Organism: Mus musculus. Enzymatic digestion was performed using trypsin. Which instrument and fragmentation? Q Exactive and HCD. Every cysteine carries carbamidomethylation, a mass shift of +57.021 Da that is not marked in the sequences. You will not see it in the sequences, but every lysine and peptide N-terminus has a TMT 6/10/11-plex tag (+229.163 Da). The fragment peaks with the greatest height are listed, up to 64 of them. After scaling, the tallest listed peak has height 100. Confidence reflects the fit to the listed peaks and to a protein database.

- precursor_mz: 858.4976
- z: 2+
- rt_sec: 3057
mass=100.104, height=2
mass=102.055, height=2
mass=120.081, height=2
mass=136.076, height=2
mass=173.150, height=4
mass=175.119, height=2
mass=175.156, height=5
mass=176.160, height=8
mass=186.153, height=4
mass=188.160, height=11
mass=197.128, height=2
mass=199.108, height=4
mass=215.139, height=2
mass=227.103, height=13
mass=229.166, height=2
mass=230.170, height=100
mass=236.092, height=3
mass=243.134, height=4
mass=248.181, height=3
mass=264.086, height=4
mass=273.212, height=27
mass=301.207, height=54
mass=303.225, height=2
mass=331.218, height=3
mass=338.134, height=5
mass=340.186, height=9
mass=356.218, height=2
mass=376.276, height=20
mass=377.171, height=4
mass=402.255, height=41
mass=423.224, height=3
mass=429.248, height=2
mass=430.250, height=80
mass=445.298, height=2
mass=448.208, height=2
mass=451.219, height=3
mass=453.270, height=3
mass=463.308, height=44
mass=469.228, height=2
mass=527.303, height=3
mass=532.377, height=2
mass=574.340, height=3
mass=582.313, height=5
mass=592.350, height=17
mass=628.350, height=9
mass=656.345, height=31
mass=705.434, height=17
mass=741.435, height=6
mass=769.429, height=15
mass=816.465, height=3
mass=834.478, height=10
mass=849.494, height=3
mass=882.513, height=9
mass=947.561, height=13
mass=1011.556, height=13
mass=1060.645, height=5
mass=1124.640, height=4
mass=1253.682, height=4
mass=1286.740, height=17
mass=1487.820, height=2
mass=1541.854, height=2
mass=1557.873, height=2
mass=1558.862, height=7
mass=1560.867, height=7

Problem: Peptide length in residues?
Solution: The peptide has 11 residues.

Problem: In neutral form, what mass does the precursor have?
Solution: A neutral mass of 1714.981 Da follows from (m/z − 1.00728) × 2.

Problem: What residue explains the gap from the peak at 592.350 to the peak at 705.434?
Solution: The peaks are 113.084 apart, matching leucine or isoleucine (L/I) with residue mass 113.084.

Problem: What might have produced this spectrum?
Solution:
  AEPEILELESK	0.99

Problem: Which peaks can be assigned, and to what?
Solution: [(102.055, "immonium E"), (199.108, "int(EP-CO)"), (215.139, "int(EI-CO)"), (227.103, "int(EP)"), (230.170, "cleaved tag"), (243.134, "int(EI)"), (273.212, "a(1)"), (301.207, "b(1)"), (340.186, "int(PEI)"), (356.218, "int(EIL)"), (376.276, "y(1)"), (402.255, "a(2)"), (430.250, "b(2)"), (445.298, "y(2)-H2O"), (453.270, "int(PEIL)"), (463.308, "y(2)"), (469.228, "int(EPEI)"), (527.303, "b(3)"), (574.340, "y(3)-H2O"), (582.313, "int(PEILE)"), (592.350, "y(3)"), (628.350, "a(4)"), (656.345, "b(4)"), (705.434, "y(4)"), (741.435, "a(5)"), (769.429, "b(5)"), (816.465, "y(5)-H2O"), (834.478, "y(5)"), (849.494, "precursor-H2O²⁺"), (882.513, "b(6)"), (947.561, "y(6)"), (1011.556, "b(7)"), (1060.645, "y(7)"), (1124.640, "b(8)"), (1253.682, "b(9)"), (1286.740, "y(9)")]

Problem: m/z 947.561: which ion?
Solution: The signal at m/z 947.561 is annotated y(6): the last 6 residues (LELESK), charge 1+.

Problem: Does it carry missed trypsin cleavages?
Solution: There are none.

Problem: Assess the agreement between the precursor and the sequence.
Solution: The theoretical value, m/z 858.4952, yields a relative error of +2.8 ppm.

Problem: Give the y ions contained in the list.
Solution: y1, y2, y3, y4, y5, y6, y7 and y9.